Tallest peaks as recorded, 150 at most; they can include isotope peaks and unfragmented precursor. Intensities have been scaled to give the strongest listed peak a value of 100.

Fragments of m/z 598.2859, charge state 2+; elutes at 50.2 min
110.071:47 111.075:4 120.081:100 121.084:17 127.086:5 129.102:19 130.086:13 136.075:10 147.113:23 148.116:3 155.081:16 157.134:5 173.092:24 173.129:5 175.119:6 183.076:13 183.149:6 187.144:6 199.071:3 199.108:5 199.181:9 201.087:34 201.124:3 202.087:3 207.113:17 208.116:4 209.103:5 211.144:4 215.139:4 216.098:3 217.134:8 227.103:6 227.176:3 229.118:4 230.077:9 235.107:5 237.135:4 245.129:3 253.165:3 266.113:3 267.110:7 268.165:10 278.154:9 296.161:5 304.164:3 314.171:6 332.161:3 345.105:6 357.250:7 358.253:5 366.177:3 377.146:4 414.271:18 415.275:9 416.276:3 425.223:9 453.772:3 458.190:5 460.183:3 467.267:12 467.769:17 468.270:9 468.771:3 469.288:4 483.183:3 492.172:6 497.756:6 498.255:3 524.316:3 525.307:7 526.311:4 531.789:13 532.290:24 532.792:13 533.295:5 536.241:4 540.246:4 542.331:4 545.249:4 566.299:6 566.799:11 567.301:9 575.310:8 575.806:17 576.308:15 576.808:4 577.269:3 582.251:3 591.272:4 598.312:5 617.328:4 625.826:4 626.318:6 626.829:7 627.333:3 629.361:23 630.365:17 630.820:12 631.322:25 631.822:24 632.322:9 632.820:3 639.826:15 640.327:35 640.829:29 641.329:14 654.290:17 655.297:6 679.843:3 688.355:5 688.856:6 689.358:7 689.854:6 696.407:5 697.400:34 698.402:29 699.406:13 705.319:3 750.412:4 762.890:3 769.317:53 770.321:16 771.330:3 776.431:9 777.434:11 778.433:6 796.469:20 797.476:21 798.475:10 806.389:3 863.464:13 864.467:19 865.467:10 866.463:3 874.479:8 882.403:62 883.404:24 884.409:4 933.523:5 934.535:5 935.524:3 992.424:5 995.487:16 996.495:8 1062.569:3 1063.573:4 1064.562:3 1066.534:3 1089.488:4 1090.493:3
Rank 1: EAILDNDFMK (prob. 0.99)
PTMs: none; Formula: C52H82N12O18S; Monoisotopic mass: 1194.5591 Da; Precursor error: -1.5 ppm; Matched intensity: 33%; Bonds covered: 9 of 9; Precursor neutral mass: 1194.557 Da; Order not fixed by the main ion series: none
Assigned peaks:
- 120.081: immonium F
- 882.403: y7
- 769.317: y6
- 201.087: b2
- 883.404: y7+i
- 173.092: a2
- 147.113: y1
- 129.102: y1-H2O
- 654.290: y5
- 121.084: immonium F+i
- 995.487: y8
- 770.321: y6+i
- 130.086: y1-NH3
- 183.076: b2-H2O
- 425.223: y3
- 278.154: y2
- 996.495: y8+i
- 655.297: y5+i
- 345.105: internal DND
- 314.171: b3
- 492.172: internal DNDF
- 458.190: internal LDND
- 296.161: b3-H2O
- 540.246: y4
- 377.146: internal NDF
- 884.409: y7+2i
- 1066.534: y9
- 771.330: y6+2i
- 148.116: y1+i
Further peaks fit a co-eluting peptide: IRGAALDVHESEPFSFSQGPLK (4+), giving y3 357.250, y4 414.271, b5 469.288, y5 542.331, y6 629.361, b7 697.400, y7 776.431, b8 796.469, y8 863.464, b9 933.523, b10 1062.569

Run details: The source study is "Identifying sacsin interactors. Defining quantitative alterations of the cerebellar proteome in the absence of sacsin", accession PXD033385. Organisms in this study: Homo sapiens and Mus musculus. Recorded for this sample: strain: C57BL/6; material: cerebellum; genotype: Sacs knockout; extract: whole tissue lysate (8 M urea); method: Orbitrap Exploris 480. Enzyme used for proteolysis: trypsin. Ion dissociation was performed by HCD.